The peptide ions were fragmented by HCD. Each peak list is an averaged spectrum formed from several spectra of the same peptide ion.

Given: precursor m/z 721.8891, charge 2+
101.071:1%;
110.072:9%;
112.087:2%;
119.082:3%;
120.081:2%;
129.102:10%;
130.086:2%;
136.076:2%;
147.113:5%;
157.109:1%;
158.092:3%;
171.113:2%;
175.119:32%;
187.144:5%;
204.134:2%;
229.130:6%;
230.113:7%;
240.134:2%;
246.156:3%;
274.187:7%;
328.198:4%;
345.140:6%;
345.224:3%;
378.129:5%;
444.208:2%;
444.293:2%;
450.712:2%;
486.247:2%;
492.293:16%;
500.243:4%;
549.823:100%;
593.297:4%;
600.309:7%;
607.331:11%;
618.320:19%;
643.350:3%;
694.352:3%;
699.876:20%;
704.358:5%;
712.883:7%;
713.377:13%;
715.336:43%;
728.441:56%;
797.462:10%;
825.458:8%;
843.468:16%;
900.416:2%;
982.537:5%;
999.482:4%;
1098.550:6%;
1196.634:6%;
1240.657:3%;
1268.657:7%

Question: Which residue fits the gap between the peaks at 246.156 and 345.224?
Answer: Peak-to-peak difference 99.068; matches valine (V), residue mass 99.068.

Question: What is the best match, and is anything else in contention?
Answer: {"TQDVRN(+0.98)GQVVVAR": "secure"}

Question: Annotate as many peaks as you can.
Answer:
y(10)^2+ 549.82
y(7) 728.44
b(6) 715.34
y(1) 175.12
y(8) 843.47
prec-NH3^2+ 713.38
y(11)^2+ 607.33
b(5) 600.31
b(2) 230.11
b(12) 1268.66
prec-H2O^2+ 712.88
b(3) 345.14
y(2)-NH3 229.13
y(11)-NH3 1196.63
b(10) 1098.55
y(9)-NH3 982.54
b(9) 999.48
b(9)^2+ 500.24
y(3)-NH3 328.20
y(2) 246.16
y(1)-NH3 158.09
y(3) 345.22
a(12) 1240.66
int VA 171.11
b(8)^2+ 450.71
b(8) 900.42
Imm-R-NH3 112.09
y(4) 444.29
b(4) 444.21
y(1)-H2O 157.11
Imm-Q 101.07